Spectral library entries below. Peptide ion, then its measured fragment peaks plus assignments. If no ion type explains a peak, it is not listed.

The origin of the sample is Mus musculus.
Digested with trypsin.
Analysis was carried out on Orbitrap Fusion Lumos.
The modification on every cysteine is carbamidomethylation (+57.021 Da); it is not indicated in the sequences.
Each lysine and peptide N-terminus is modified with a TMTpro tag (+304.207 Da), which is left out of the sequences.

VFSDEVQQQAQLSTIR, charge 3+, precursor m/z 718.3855
(120.080 65%) <immonium F>
(158.092 16%) <y(1)-NH3>
(175.118 72%) <y(1)>
(305.214 100%) <whole tag>
(376.287 16%) <a(1)>
(404.282 57%) <b(1)>
(551.350 12%) <b(2)>
(753.408 21%) <b(4)>
(788.462 13%) <y(7)>
(882.452 29%) <b(5)>
(916.516 12%) <y(8)>
(981.519 14%) <b(6)>
Confidence in the match: high